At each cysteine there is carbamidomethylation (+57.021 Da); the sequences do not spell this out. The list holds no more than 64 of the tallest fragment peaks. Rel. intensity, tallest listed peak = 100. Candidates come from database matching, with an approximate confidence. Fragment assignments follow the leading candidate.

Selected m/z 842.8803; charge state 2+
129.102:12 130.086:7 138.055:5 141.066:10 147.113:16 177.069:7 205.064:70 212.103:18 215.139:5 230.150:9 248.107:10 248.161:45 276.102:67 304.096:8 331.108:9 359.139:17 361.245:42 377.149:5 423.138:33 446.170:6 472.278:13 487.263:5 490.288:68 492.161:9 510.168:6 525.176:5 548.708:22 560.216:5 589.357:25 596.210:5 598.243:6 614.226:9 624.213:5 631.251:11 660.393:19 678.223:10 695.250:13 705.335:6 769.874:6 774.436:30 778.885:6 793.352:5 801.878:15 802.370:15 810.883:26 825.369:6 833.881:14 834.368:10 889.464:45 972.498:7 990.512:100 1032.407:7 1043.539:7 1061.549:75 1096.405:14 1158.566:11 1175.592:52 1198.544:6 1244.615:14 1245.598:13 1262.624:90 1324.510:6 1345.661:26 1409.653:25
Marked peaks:
ion	m/z
y_1	147.113
y_2	248.161
y_3	361.245
y_4	490.288
y_5	589.357
y_6	660.393
y_7	774.436
y_8	889.464
y_9	990.512
y_10	1061.549
y_11	1175.592
y_12	1262.624
y_13	1409.653
y_13(2+)	705.335
b_2	205.064
b_3	276.102
b_4	423.138
b_5	510.168
b_6	624.213
b_7	695.250
b_11	1096.405
b_13	1324.510
y_1-H2O	129.102
y_1-NH3	130.086
y_2-H2O	230.150
y_4-H2O	472.278
y_9-H2O	972.498
y_10-H2O	1043.539
y_11-NH3	1158.566
y_12-H2O	1244.615
y_12-NH3	1245.598
y_13-CH4SO	1345.661
b_2-CH4SO	141.066
b_3-CH4SO	212.103
b_4-CH4SO	359.139
b_5-CH4SO	446.170
b_5-H2O	492.161
b_6-CH4SO	560.216
b_7-CH4SO	631.251
b_7-NH3	678.223
b_11-CH4SO	1032.407
a_2	177.069
a_3	248.107
precursor-CH4SO(2+)	810.883
precursor-H2O(2+)	833.881
precursor-NH3(2+)	834.368
int LT	215.139
Leading candidate: M[Oxidation]GAM[Oxidation]SNATDNAVELTK, 99%
Modified residues: oxidation on M1 and oxidation on M4 | Calculated mass: 1683.7444 Da | Matched intensity: 89% | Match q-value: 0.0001 | Organism: Pisum sativum | Order not shown by the fragments: M1-G2

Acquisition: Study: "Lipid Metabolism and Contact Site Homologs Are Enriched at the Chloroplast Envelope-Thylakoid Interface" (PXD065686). Species sampled: Lathyrus oleraceus. The study asks how lipids move from the chloroplast envelope to the thylakoid membrane, testing for direct membrane contacts. Pea chloroplast membranes were split into inner envelope and thylakoid fractions and then separated on continuous sucrose gradients. Serial gradient fractions were profiled by proteomics to find proteins enriched in an intermediate-density membrane population. The protease used was trypsin. The spectra were recorded on Orbitrap Eclipse.